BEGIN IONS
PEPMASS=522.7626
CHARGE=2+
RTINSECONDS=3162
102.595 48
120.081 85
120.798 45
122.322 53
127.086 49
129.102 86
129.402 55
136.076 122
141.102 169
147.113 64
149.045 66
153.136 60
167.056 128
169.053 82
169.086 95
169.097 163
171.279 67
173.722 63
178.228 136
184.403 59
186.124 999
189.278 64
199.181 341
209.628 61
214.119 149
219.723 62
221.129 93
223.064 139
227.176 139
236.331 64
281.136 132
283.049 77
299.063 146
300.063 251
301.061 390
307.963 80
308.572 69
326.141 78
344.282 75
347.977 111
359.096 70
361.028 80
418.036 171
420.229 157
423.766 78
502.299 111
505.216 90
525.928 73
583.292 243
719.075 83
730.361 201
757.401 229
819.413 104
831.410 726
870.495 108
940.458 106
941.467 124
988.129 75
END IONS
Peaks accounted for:
ion	m/z
y1 +K	147.113
y3 +C(cam)L	420.229
y4 +Y	583.292
y5 +F	730.361
y6 +T	831.410
b2 +NV	214.119
y1-H2O	129.102
a2	186.124
immonium F	120.081
immonium Y	136.076
Candidate: NVTFYC(cam)LK (near certain, 99%)
Calculated monoisotopic mass: 1043.5110 Da
Mass error: -0.3 ppm
Cleavages seen: 5 of 7
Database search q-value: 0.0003
From protein: TOG domain-containing protein (PBANKA_1337500, A0A509AS96)
Location: 1803-1810
Protein's organism: Plasmodium berghei
Order not shown by the fragments: N1-V2, C6-L7

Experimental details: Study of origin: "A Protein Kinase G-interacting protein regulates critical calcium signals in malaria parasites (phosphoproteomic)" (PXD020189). The material is from Plasmodium berghei ANKA. Conditions of this sample: strain: ANKA. Proteins were digested with trypsin. Which instrument? Orbitrap Fusion Lumos.